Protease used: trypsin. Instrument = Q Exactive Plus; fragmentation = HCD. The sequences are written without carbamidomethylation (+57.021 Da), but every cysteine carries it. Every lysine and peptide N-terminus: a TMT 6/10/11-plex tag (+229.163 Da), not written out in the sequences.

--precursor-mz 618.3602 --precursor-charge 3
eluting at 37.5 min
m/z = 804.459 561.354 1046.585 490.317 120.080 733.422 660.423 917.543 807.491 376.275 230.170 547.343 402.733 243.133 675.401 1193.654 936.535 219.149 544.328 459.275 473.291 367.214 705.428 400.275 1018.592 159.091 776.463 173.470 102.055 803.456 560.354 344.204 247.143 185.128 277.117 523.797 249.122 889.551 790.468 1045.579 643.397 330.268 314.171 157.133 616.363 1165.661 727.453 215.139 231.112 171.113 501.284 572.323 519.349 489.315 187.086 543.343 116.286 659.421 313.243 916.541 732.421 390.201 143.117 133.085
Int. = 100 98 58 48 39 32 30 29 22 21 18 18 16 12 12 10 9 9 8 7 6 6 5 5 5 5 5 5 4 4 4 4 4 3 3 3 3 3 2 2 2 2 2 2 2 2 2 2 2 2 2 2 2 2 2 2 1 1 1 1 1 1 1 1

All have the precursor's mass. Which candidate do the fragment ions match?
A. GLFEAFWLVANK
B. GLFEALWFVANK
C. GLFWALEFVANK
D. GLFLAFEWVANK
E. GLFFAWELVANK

Option C. Counting the matched b and y ions gives 7 for A, 9 for B, 13 for C, 7 for D and 7 for E.

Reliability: almost certain
Identified fragments: imm(E) 102.055 | imm(F) 120.080 | internal VA-CO 143.117 | internal AL-CO 157.133 | imm(W) 159.091 | internal VA 171.113 | internal AL 185.128 | internal LE-CO 215.139 | internal FV-CO 219.149 | intact tag 230.170 | internal LE 243.133 | internal FV 247.143 | internal EF-CO 249.122 | internal EF 277.117 | internal ALE 314.171 | y1 376.275 | internal LEF 390.201 | b2 400.275 | y2-NH3 473.291 | y2 490.317 | a3 519.349 | y3-H2O 543.343 | y3-NH3 544.328 | b3 547.343 | y3 561.354 | y4-NH3 643.397 | y4 660.423 | a4 705.428 | b4 733.422 | a5 776.463 | y5-NH3 790.468 | b5 804.459 | y5 807.491 | a6 889.551 | b6 917.543 | y6 936.535 | a7 1018.592 | b7 1046.585 | a8 1165.661 | b8 1193.654